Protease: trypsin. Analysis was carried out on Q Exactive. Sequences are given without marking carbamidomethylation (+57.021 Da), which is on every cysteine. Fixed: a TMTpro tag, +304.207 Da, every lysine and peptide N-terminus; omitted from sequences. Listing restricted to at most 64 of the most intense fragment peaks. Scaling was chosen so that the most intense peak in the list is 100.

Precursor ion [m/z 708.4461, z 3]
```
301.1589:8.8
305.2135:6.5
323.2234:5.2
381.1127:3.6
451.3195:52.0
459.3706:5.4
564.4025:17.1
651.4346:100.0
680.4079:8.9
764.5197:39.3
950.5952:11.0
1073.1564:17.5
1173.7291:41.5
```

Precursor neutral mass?
Result 2122.316 Da; calc: (m/z − 1.00728) × 3.

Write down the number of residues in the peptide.
Peptide length = 13 residues.

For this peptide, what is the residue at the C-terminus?
Lysine, i.e. K.

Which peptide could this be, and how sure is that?
LRASILNTWISLK - high, 99%

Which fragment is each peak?
y3	651.43
y1	451.32
b8	1173.73
y4	764.52
y2	564.40
y5	950.60
b9(2+)	680.41
whole tag	305.21
b3(2+)	323.22

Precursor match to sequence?
We calculate m/z 708.4447, so the error is +1.9 ppm.

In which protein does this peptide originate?
Bifunctional phosphoribosylaminoimidazole carboxylase/phosphoribosylaminoimidazole succinocarboxamide synthetase (PAICS, P22234), residues 402 to 414.

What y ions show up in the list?
y1, y2, y3, y4 and y5.

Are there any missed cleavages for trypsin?
missed=1; after R2.